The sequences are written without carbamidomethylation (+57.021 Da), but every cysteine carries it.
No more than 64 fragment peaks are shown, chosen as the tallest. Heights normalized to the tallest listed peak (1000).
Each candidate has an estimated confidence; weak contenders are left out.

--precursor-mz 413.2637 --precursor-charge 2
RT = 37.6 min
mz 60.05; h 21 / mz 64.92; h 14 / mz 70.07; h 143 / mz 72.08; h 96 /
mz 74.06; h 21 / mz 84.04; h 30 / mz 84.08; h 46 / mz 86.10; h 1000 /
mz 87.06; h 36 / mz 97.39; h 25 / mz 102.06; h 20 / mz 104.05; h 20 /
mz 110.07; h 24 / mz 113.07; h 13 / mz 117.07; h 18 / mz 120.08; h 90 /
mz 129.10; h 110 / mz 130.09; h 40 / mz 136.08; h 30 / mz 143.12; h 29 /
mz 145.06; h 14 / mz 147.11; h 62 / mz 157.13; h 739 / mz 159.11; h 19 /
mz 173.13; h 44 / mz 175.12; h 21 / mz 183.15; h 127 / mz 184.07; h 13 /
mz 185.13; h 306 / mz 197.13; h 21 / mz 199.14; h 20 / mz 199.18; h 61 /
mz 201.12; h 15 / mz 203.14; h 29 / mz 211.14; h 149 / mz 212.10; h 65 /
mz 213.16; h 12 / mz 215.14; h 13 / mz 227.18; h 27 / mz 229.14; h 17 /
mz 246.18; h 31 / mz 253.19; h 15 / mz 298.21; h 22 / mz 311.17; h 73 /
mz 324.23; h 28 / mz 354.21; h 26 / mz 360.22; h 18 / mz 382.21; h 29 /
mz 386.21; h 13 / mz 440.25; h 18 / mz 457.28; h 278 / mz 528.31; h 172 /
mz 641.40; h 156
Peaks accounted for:
m/z 70.07: P immonium
m/z 72.08: V immonium
m/z 84.08: K-NH3 immonium
m/z 86.10: L/I immonium
m/z 87.06: N immonium
m/z 129.10: y1-H2O
m/z 130.09: y1-NH3
m/z 147.11: y1
m/z 157.13: a2
m/z 185.13: b2
m/z 199.18: internal LI-CO
m/z 212.10: internal PN
m/z 227.18: internal LI
m/z 229.14: y4^2
m/z 246.18: y2
m/z 298.21: b3
m/z 311.17: internal PNV
m/z 360.22: y3
m/z 382.21: internal APNV
m/z 440.25: y4-NH3
m/z 457.28: y4
m/z 528.31: y5
m/z 641.40: y6
Best candidate: ALIAPNVK
How sure: very high
Modifications: none; Chemical formula: C38H68N10O10; Error: +1.0 ppm; Intensity explained: 79%; Bond coverage: 6 of 7; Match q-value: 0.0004; Stretches of unproven order: A1-L2

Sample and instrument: Cleavage enzyme: trypsin. Run on Q Exactive, fragmented with HCD.